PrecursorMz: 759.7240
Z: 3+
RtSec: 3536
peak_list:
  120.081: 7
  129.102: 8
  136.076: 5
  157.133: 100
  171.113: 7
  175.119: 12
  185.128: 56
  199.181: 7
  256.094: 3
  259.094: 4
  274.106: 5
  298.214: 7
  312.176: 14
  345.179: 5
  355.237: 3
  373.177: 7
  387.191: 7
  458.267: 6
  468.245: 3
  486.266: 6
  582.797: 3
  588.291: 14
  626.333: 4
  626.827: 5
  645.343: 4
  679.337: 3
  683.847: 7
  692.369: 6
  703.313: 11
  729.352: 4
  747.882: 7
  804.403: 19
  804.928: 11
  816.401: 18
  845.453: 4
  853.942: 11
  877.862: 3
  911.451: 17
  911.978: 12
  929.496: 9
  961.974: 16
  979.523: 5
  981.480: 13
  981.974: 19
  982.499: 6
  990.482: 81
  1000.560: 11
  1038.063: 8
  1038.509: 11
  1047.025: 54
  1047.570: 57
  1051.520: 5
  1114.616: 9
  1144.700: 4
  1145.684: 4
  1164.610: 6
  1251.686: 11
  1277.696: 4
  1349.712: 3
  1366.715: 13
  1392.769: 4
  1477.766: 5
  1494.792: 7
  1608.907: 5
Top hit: AIIGTDVLQDHNAILDFEHR, probability 99%
Modifications: none
Calculated monoisotopic mass: 2276.1549 Da
Explained intensity: 65%
Bond coverage: 12 of 19
Source protein: Retroviral-like aspartic protease 1 (ASPRV1, Q53RT3)
Location: 282-301
Organism: Homo sapiens
Measured neutral mass: 2276.150 Da
Residues whose order the peaks leave open: A1-I2, L8-A13, F17-E18
Fragment matches: 120.081 -> F immonium | 157.133 -> a(2) | 171.113 -> int. IG | 175.119 -> y(1) | 185.128 -> b(2) | 256.094 -> int. GTD-H2O | 274.106 -> int. GTD | 298.214 -> b(3) | 312.176 -> y(2) | 355.237 -> b(4) | 387.191 -> int. IGTD | 588.291 -> y(4) | 703.313 -> y(5) | 804.403 -> y(13)++ | 816.401 -> y(6) | 845.453 -> b(16)++ | 853.942 -> y(14)++ | 911.451 -> y(15)++ | 929.496 -> y(7) | 961.974 -> y(16)++ | 981.480 -> y(17)-H2O++ | 981.974 -> y(17)-NH3++ | 982.499 -> y(8)-H2O | 990.482 -> y(17)++ | 1038.509 -> y(18)-NH3++ | 1047.025 -> y(18)++

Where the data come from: Organism of origin: Homo sapiens. These are HCD spectra.